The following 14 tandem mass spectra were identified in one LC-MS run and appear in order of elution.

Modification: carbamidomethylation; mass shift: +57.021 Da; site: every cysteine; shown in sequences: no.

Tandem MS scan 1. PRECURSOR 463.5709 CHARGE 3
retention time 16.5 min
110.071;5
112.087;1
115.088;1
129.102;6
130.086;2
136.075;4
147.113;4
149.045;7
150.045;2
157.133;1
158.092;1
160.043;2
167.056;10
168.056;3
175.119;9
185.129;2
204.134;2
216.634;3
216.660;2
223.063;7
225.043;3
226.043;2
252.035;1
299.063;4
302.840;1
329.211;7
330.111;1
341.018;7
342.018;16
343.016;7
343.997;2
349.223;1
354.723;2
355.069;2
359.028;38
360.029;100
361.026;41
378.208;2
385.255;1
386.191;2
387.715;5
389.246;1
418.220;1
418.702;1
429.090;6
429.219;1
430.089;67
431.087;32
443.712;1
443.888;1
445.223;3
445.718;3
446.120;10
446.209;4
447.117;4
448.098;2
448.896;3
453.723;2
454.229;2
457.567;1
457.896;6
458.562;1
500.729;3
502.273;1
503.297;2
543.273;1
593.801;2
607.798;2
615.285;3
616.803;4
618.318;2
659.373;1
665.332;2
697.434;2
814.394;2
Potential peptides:
1. RGTNADRDNLTR - 90%
Explained intensity: 10%
Bond coverage: 9 of 11
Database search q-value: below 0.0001
Species: Mus musculus
Order not fixed by the main ion series: G2-T3, L10-T11
Fragment assignments:
  112.087 R-NH3 immonium
  158.092 b3++
  175.119 y1
  386.191 b7++
  387.715 y6++
  389.246 y3
  429.219 b4
  443.712 b8++
  445.223 y7++
  457.567 parent-H2O+++
  457.896 parent-NH3+++
  500.729 b9++
  503.297 y4
  607.798 b11++
  615.285 b6
  616.803 y11++
  618.318 y5

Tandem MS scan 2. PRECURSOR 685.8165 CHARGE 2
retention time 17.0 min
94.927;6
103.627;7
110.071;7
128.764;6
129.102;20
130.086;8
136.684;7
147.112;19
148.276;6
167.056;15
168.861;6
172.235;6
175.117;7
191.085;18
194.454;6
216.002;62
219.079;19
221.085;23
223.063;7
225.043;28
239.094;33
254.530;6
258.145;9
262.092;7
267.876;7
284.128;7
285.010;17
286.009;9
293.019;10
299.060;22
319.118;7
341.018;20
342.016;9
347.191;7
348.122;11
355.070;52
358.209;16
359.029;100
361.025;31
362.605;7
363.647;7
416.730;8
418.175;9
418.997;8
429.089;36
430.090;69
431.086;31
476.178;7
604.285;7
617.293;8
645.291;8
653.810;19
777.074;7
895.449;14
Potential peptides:
1. M(+15.99)AEQYKEQAEK - 90%
Explained intensity: 17%
Bond coverage: 6 of 10
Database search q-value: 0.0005
Species: Mus musculus
Order not fixed by the main ion series: M1-A2, Y5-K6, E7-Q8, A9-E10
Fragment assignments:
  129.102 y1-H2O
  130.086 y1-NH3
  147.112 y1
  191.085 a2
  219.079 b2
  258.145 y2-H2O
  347.191 y3
  348.122 b3
  476.178 b4
  604.285 y5
  653.810 parent-CH4SO++
  895.449 y7

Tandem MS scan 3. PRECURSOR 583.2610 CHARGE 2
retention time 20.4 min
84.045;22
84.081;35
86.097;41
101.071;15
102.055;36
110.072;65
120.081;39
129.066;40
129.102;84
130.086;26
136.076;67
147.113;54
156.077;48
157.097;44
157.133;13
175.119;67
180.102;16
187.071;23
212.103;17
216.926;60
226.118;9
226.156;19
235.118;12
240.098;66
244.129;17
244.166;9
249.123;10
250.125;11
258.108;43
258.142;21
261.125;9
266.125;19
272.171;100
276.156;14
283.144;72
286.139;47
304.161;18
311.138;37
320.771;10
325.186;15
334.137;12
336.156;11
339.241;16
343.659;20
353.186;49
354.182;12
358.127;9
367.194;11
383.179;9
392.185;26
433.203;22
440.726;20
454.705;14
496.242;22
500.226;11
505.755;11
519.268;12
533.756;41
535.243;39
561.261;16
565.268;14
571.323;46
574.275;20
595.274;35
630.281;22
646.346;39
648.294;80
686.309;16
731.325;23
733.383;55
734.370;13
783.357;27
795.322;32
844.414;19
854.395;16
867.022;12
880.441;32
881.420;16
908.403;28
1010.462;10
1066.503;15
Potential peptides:
1. EQLM(+15.99)SQEER - 99%
Explained intensity: 26%
Bond coverage: 7 of 8
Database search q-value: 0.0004
Species: Mus musculus
Order not fixed by the main ion series: E1-Q2
Fragment assignments:
  84.045 E-H2O immonium
  86.097 L/I immonium
  101.071 Q immonium
  102.055 a1
  175.119 y1
  240.098 b2-H2O
  258.108 b2
  304.161 y2
  353.186 b3-H2O
  433.203 y3
  454.705 y7++
  561.261 y4
  630.281 y5-H2O
  648.294 y5
  731.325 y6-CH4SO
  795.322 y6
  844.414 y7-CH4SO
  908.403 y7

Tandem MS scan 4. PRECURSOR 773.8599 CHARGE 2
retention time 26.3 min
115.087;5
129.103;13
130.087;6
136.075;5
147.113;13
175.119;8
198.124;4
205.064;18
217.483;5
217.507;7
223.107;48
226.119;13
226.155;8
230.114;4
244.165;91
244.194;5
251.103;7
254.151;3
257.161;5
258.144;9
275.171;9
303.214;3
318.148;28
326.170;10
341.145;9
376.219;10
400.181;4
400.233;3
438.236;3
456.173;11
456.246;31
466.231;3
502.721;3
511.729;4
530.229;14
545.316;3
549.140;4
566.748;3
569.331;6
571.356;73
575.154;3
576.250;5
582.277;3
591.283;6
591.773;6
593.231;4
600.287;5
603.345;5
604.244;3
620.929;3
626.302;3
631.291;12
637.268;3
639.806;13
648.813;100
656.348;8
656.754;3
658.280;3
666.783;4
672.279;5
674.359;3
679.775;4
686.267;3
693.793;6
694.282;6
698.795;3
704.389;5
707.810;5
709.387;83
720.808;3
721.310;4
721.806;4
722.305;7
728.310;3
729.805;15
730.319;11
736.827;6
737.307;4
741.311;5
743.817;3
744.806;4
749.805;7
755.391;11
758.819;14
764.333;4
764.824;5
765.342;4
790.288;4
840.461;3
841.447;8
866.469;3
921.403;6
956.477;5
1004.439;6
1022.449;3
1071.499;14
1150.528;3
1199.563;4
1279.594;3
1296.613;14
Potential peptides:
1. SYPQDDHTNLTQK - 99%
Explained intensity: 34%
Bond coverage: 10 of 12
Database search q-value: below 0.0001
Species: Mus musculus
Order not fixed by the main ion series: S1-Y2, N9-L10
Fragment assignments:
  129.103 y1-H2O
  130.087 y1-NH3
  136.075 Y immonium
  147.113 y1
  223.107 a2
  251.103 b2
  257.161 y2-H2O
  258.144 y2-NH3
  275.171 y2
  341.145 internal PQD
  376.219 y3
  456.173 internal PQDD
  591.283 y10-H2O++
  591.773 y10-NH3++
  593.231 internal PQDDH
  600.287 y10++
  603.345 y5
  639.806 y11-H2O++
  648.813 y11++
  694.282 internal PQDDHT
  704.389 y6
  765.342 parent-NH3++
  841.447 y7
  956.477 y8
  1071.499 y9
  1199.563 y10
  1279.594 y11-NH3
  1296.613 y11

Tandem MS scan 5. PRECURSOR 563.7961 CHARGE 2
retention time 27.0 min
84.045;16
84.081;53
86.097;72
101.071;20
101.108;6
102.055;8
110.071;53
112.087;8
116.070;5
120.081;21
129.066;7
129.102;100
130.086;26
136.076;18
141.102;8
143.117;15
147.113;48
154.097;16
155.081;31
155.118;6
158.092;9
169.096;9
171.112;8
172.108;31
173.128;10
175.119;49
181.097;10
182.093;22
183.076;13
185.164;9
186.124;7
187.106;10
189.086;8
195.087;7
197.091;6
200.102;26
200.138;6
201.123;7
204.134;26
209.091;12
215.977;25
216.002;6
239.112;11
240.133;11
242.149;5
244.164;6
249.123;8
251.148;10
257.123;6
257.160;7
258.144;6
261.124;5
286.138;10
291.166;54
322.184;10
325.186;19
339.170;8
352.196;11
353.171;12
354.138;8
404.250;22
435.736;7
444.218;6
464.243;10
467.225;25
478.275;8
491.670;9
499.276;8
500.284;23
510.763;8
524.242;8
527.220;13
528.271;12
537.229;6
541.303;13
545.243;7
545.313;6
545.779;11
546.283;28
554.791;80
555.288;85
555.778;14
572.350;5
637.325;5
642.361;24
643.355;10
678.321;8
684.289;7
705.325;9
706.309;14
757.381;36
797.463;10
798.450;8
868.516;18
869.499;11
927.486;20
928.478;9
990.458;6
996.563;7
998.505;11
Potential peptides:
1. QAGLDTHLSGK - 99%
Explained intensity: 63%
Bond coverage: 9 of 10
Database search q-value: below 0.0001
Species: Mus musculus
Order not fixed by the main ion series: Q1-A2
Fragment assignments:
  84.045 Q-NH3 immonium
  84.081 K-NH3 immonium
  86.097 L/I immonium
  101.071 a1
  101.108 K immonium
  110.071 H immonium
  129.066 internal AG
  129.102 y1-H2O
  130.086 y1-NH3
  143.117 internal GL-CO
  147.113 y1
  171.112 internal GL
  172.108 a2
  173.128 internal LS-CO
  182.093 b2-H2O
  183.076 b2-NH3
  186.124 y2-H2O
  187.106 y2-NH3
  200.102 b2
  201.123 internal LS
  204.134 y2
  239.112 b3-H2O
  240.133 internal LSG-H2O
  242.149 internal AGL
  251.148 internal HL
  257.123 b3
  258.144 internal LSG
  286.138 internal GLD
  291.166 y3
  352.196 b4-H2O
  353.171 b7-H2O++
  354.138 internal DTH
  404.250 y4
  435.736 y8++
  464.243 y9++
  467.225 b5-H2O
  541.303 y5
  554.791 parent-H2O++
  555.288 parent-NH3++
  642.361 y6
  705.325 b7-H2O
  706.309 b7-NH3
  757.381 y7
  927.486 y9

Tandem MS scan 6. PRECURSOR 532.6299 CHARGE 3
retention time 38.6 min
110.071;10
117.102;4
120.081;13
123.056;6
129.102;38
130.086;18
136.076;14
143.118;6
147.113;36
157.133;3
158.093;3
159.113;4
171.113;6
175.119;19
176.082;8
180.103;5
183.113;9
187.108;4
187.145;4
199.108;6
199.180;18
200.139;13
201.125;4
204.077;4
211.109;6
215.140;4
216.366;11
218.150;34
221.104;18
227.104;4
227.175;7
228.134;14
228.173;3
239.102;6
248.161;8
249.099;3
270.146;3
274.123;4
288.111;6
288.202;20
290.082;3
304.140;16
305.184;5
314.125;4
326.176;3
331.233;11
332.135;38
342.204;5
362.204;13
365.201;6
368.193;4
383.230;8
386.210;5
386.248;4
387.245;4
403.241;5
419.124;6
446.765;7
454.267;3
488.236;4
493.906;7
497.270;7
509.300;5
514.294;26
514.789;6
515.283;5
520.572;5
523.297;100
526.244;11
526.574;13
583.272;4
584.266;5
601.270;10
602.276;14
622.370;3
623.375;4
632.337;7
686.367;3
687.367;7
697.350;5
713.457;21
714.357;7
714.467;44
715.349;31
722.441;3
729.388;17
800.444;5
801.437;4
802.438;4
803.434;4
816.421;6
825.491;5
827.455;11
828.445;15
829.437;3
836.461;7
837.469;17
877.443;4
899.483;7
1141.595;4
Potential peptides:
1. VQVKPEVSPTQDIR - 90%
Explained intensity: 11%
Bond coverage: 7 of 13
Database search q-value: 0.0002
Species: Mus musculus
Order not fixed by the main ion series: V1-Q2, V3-K4, P5-V7, T10-D12
Fragment assignments:
  158.093 y1-NH3
  175.119 y1
  200.139 a2
  211.109 b2-NH3
  228.134 b2
  288.202 y2
  365.201 y6++
  632.337 y5
  729.388 y6
  816.421 y7
  1141.595 y10

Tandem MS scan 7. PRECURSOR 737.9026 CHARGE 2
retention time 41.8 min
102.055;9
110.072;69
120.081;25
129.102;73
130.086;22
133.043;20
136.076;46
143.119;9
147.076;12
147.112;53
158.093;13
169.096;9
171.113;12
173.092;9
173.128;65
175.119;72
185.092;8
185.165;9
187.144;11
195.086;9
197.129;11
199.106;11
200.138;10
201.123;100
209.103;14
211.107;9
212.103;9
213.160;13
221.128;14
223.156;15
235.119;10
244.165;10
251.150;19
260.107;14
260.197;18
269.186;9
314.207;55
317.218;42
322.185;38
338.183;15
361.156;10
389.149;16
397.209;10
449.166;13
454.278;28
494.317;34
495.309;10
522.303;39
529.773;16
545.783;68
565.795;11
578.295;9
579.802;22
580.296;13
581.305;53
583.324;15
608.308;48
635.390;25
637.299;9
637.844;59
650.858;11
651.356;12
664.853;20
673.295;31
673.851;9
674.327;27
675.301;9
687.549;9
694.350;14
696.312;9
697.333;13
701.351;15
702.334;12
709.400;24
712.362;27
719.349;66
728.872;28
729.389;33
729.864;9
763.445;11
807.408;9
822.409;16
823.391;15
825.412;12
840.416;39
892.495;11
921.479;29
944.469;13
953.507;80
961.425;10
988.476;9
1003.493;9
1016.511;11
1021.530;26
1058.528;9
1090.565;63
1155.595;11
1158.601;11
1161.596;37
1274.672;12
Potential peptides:
1. SLLAHLQEEHGLK - 99%
Explained intensity: 60%
Bond coverage: 11 of 12
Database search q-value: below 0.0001
Species: Mus musculus
Order not fixed by the main ion series: S1-L2
Fragment assignments:
  102.055 E immonium
  110.072 H immonium
  129.102 y1-H2O
  130.086 y1-NH3
  143.119 internal GL-CO
  147.112 y1
  171.113 internal GL
  173.128 a2
  195.086 internal HG
  201.123 b2
  209.103 internal AH
  223.156 internal HL-CO
  251.150 internal HL
  260.197 y2
  314.207 b3
  317.218 y3
  322.185 internal LAH
  454.278 y4
  522.303 b5
  545.783 y9++
  579.802 b10++
  581.305 y10++
  583.324 y5
  608.308 b11++
  635.390 b6
  637.844 y11++
  664.853 b12++
  694.350 y6-H2O
  712.362 y6
  729.389 parent-NH3++
  763.445 b7
  822.409 y7-H2O
  823.391 y7-NH3
  840.416 y7
  892.495 b8
  953.507 y8
  1021.530 b9
  1090.565 y9
  1158.601 b10
  1161.596 y10
  1274.672 y11

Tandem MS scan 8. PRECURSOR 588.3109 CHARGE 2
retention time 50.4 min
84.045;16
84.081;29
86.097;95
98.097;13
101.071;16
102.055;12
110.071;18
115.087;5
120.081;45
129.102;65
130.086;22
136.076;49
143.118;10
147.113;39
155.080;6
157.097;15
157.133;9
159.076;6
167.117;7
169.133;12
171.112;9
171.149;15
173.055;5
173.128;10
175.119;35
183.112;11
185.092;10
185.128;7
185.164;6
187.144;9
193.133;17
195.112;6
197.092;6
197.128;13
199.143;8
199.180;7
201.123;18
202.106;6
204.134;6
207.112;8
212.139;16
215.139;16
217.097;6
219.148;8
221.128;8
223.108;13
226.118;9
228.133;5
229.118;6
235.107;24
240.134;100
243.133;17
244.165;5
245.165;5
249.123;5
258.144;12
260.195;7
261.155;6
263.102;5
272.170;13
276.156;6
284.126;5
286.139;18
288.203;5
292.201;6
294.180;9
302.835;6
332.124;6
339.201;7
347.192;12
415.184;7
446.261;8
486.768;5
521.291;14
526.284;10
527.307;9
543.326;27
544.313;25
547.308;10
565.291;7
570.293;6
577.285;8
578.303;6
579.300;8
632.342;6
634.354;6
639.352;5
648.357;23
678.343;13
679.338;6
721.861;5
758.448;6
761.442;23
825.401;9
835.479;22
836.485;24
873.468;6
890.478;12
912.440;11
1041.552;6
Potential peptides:
1. GDLELTTVAEK - 99%
Explained intensity: 30%
Bond coverage: 9 of 10
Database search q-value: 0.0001
Species: Mus musculus
Order not fixed by the main ion series: G1-D2
Fragment assignments:
  84.045 E-H2O immonium
  84.081 K-NH3 immonium
  86.097 L/I immonium
  102.055 E immonium
  129.102 y1-H2O
  130.086 y1-NH3
  147.113 y1
  173.055 b2
  258.144 a3
  276.156 y2
  286.139 b3
  347.192 y3
  415.184 b4
  446.261 y4
  547.308 y5
  579.300 parent-H2O++
  648.357 y6
  761.442 y7
  890.478 y8

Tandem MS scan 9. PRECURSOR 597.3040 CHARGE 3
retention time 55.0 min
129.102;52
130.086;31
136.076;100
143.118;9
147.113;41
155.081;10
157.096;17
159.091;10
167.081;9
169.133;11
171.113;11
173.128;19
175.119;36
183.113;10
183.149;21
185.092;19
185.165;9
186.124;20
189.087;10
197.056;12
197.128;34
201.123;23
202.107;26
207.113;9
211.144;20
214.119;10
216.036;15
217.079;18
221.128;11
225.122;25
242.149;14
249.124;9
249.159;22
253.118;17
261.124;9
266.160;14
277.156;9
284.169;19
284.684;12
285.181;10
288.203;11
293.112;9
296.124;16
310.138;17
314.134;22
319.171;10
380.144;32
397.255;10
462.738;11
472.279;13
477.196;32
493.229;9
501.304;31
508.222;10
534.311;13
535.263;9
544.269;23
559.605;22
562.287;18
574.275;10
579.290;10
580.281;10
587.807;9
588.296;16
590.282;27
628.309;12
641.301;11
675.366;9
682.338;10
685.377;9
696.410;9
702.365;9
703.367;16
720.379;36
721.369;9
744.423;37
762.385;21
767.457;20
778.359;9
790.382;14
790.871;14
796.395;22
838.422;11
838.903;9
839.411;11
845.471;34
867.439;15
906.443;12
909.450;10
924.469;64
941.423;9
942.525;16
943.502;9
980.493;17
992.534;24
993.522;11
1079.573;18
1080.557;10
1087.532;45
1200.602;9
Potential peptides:
1. LPSEYIYGFGEHIHK - 99%
Explained intensity: 44%
Bond coverage: 12 of 14
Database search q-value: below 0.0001
Species: Mus musculus
Order not fixed by the main ion series: S3-E4, G10-E11
Fragment assignments:
  129.102 y1-H2O
  130.086 y1-NH3
  136.076 Y immonium
  147.113 y1
  183.149 a2
  211.144 b2
  266.160 y2-H2O
  284.169 y2
  296.124 internal PSE-H2O
  314.134 internal PSE
  380.144 internal SEY
  397.255 y3
  462.738 y8++
  477.196 internal PSEY
  493.229 internal SEYI
  534.311 y4
  535.263 y9-H2O++
  544.269 y9++
  559.605 y14+++
  562.287 a5
  590.282 b5
  675.366 a6
  682.338 y11++
  702.365 y6-H2O
  703.367 b6
  720.379 y6
  790.382 y13++
  838.903 y14++
  839.411 y14++ M+1
  867.439 y7
  924.469 y8
  1087.532 y9

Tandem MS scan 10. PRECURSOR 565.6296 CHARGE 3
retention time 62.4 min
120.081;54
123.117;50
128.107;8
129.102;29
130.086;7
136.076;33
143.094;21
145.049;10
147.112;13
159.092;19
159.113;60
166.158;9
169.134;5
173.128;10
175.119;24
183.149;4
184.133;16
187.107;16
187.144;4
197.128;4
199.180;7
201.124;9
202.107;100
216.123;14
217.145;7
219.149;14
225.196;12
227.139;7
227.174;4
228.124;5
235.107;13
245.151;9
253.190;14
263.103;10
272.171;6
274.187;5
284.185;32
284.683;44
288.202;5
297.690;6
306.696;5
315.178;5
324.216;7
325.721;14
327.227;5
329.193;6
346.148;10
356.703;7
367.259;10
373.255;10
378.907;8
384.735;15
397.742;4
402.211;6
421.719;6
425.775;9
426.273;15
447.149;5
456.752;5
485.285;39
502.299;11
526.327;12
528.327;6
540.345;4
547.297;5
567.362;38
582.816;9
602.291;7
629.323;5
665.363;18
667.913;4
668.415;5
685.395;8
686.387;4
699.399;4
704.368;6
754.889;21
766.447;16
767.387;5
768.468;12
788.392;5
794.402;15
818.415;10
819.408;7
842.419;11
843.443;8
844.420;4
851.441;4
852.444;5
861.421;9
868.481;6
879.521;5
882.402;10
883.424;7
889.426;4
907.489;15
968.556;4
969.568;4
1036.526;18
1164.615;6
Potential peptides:
1. SVTGWKEIEYEVVR - 99%
Explained intensity: 23%
Bond coverage: 11 of 13
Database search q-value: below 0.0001
Species: Mus musculus
Order not fixed by the main ion series: S1-V2, G4-W5
Fragment assignments:
  136.076 Y immonium
  159.092 W immonium
  159.113 a2
  175.119 y1
  187.107 b2
  274.187 y2
  373.255 y3
  502.299 y4
  582.816 y9++
  665.363 y5
  704.368 y11++
  754.889 y12++
  788.392 b7
  794.402 y6
  907.489 y7
  1036.526 y8
  1164.615 y9

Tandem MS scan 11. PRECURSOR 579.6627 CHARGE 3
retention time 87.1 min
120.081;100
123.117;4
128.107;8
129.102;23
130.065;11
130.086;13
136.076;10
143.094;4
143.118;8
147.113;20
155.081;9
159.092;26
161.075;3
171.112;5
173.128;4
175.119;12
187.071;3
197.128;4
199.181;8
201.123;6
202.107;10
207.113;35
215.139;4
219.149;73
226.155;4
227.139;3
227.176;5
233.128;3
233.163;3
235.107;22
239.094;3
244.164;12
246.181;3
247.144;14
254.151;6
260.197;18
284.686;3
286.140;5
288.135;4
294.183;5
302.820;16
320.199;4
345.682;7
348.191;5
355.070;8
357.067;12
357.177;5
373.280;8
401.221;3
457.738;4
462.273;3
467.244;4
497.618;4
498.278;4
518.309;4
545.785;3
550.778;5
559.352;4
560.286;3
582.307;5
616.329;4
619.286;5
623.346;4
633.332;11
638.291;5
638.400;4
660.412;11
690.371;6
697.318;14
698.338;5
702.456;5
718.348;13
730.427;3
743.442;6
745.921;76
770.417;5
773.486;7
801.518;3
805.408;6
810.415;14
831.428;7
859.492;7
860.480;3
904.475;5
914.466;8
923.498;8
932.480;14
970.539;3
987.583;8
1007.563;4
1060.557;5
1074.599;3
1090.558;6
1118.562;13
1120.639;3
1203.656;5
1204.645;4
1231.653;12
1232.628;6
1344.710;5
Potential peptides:
1. FVPYRDSVLTWLLK - 99%
Explained intensity: 47%
Bond coverage: 6 of 13
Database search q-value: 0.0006
Order not fixed by the main ion series: F1-V2, P3-V8, T10-W11
Fragment assignments:
  120.081 F immonium
  129.102 y1-H2O
  130.086 y1-NH3
  136.076 Y immonium
  147.113 y1
  159.092 W immonium
  197.128 internal VP
  199.181 internal LL-CO
  215.139 internal LT
  219.149 a2
  227.176 internal LL
  247.144 b2
  260.197 y2
  288.135 internal TW
  373.280 y3
  401.221 internal LTW
  497.618 y12+++
  619.286 internal PYRDS
  660.412 y5
  718.348 internal PYRDSV
  745.921 y12++
  773.486 y6

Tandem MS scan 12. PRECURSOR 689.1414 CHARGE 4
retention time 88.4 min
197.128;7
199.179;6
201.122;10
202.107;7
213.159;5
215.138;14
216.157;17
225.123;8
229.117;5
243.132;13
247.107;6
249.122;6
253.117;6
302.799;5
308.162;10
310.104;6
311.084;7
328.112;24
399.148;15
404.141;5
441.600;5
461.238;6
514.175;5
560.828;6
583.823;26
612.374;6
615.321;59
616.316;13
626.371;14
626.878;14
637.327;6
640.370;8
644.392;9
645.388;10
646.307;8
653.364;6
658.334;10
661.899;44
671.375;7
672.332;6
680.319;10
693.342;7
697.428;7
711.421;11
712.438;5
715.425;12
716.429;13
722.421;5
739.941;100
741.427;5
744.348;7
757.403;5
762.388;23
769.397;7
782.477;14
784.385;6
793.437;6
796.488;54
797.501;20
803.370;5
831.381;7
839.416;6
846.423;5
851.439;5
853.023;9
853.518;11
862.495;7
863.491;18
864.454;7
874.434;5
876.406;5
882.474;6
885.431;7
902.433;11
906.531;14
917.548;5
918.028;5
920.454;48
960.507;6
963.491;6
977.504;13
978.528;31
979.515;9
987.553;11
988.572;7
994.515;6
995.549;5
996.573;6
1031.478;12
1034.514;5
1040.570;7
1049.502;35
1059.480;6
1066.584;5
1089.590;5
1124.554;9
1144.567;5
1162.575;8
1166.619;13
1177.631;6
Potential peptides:
1. RPLRSTGVALSIAVGLLEGTFPNTGAR - 90%
Explained intensity: 48%
Bond coverage: 9 of 26
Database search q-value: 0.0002
Species: Mus musculus
Order not fixed by the main ion series: R1-T6, G7-I12, V14-G15, G19-T20, P22-R27
Fragment assignments:
  201.122 internal LS
  215.138 internal LE-CO
  225.123 internal LE-H2O
  243.132 internal LE
  249.122 internal TF
  308.162 y6++
  441.600 b13+++
  560.828 b11-H2O++
  615.321 y6
  626.371 b12++
  626.878 b12++ M+1
  658.334 y13-NH3++
  661.899 b13++
  711.421 b6
  739.941 b15++
  762.388 y7
  796.488 b16++
  846.423 y8-NH3
  853.023 b17++
  853.518 b17++ M+1
  902.433 y9-H2O
  917.548 b18++
  920.454 y9
  996.573 b20++
  1031.478 y10-H2O
  1049.502 y10
  1144.567 y11-H2O
  1162.575 y11

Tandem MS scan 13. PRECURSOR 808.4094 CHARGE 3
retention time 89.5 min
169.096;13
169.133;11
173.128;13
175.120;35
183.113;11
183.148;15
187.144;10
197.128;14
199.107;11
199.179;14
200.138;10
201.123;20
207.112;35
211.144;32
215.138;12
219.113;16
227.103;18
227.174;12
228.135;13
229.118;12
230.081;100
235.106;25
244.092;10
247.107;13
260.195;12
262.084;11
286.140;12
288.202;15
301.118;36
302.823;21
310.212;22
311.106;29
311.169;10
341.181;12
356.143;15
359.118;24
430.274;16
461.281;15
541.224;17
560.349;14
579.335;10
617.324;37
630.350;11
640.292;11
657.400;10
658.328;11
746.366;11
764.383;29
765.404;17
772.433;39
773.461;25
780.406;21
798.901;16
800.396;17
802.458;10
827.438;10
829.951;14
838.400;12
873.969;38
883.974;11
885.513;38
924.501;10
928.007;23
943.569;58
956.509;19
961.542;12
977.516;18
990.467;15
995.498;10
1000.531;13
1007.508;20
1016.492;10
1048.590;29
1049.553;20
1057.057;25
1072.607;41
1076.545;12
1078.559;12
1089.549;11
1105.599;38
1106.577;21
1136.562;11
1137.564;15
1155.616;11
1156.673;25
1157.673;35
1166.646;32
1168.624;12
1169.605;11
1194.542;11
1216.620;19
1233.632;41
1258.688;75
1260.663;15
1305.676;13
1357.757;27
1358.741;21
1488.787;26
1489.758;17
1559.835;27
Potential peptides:
1. YM(+15.99)NSGPVVAMVWEGLNVVKTGR - 99%
Explained intensity: 26%
Bond coverage: 14 of 21
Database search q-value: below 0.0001
Order not fixed by the main ion series: Y1-M2, N3-S4, P6-V7, G14-L15, N16-V17, K19-G21
Fragment assignments:
  175.120 y1
  247.107 b2-CH4SO
  311.106 b2
  341.181 internal SGPV
  461.281 y4
  560.349 y5
  773.461 y7
  780.406 y14++
  800.396 b8-CH4SO
  829.951 y15++
  928.007 y17++
  943.569 y9
  956.509 y18++
  1057.057 y20++
  1072.607 y10
  1258.688 y11
  1357.757 y12
  1488.787 y13
  1559.835 y14

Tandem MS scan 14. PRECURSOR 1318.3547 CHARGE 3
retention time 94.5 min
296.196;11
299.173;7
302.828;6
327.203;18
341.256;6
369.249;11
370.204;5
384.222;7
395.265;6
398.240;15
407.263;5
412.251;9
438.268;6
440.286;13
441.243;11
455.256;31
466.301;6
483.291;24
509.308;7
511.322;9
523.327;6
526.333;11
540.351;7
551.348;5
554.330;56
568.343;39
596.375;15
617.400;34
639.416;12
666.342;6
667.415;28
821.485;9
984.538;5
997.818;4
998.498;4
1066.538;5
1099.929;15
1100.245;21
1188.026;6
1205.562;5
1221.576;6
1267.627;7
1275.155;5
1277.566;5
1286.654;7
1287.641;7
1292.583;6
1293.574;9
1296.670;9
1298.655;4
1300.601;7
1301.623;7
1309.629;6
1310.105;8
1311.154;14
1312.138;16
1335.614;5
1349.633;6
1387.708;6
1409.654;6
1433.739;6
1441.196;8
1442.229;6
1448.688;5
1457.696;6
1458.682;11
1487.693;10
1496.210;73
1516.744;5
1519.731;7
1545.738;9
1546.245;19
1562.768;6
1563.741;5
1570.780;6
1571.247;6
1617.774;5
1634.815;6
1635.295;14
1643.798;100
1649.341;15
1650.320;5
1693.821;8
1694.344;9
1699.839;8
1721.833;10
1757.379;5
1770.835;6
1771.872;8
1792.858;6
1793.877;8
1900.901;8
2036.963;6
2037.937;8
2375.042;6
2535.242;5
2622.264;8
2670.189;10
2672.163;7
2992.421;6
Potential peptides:
1. AIAIAAGVPVVPGTDSPISSLHEAHEFSNTYGFPIIFK - 90%
Explained intensity: 47%
Bond coverage: 18 of 37
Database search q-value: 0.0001
Species: Mus musculus
Order not fixed by the main ion series: A1-I4, P9-V10, P12-D15, P17-L21, H22-A24, S28-T30, G32-F33, P34-I35, I36-K38
Fragment assignments:
  296.196 internal VPV
  299.173 internal AAGV
  327.203 internal AIAA
  341.256 a4
  369.249 b4
  395.265 internal VPVV
  407.263 y3
  440.286 b5
  511.322 b6
  540.351 a7
  568.343 b7
  617.400 y5
  639.416 a8
  667.415 b8
  821.485 y7
  984.538 y8
  1066.538 y18-H2O++
  1267.627 y22++
  1286.654 y11
  1311.154 y23++
  1433.739 y12
  1487.693 y27-NH3++
  1496.210 y27++
  1545.738 y28++
  1546.245 y28++ M+1
  1562.768 y13
  1634.815 y30-H2O++
  1635.295 y30-NH3++
  1643.798 y30++
  1699.839 y14
  1721.833 y32++
  1757.379 y33++
  2036.963 y17

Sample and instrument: The sample was taken from Mus musculus. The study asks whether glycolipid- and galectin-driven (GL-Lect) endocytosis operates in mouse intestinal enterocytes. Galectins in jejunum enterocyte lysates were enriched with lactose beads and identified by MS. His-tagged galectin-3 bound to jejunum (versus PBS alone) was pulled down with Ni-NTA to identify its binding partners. Digestion protease: trypsin. The spectra were recorded with HCD fragmentation.